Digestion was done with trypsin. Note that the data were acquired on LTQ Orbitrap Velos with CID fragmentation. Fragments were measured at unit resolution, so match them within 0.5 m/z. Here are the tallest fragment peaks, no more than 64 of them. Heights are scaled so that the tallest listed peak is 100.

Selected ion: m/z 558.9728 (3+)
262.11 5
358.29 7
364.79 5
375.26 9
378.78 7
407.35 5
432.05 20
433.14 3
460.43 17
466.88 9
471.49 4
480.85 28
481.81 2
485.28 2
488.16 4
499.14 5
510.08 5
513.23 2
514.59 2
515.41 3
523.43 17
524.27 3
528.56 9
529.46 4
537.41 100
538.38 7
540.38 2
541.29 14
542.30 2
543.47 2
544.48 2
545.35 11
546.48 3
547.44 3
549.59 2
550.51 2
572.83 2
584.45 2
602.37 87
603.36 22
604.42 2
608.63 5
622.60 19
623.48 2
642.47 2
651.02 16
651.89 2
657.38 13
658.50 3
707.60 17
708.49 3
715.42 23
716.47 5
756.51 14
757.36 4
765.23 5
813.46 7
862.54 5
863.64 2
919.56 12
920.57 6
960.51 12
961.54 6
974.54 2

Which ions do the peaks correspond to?
262.11: y2; 375.26: y3; 545.35: y5; 602.37: y6; 715.42: y7; 862.54: y8; 432.05: y8^2+; 919.56: y9; 460.43: y9^2+; 510.08: y10^2+; 657.38: b6; 756.51: b7; 378.78: b7^2+; 813.46: b8; 407.35: b8^2+; 960.51: b9; 480.85: b9^2+; 537.41: b10^2+; 622.60: b12^2+; 651.02: b13^2+; 707.60: b14^2+; 528.56: b10-H2O^2+; 546.48: y5 isotope; 603.36: y6 isotope; 658.50: b6 isotope; 716.47: y7 isotope; 757.36: b7 isotope; 863.64: y8 isotope; 920.57: y9 isotope; 961.54: b9 isotope

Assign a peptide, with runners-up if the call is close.
NDKGELVGFLGIGIDK 99%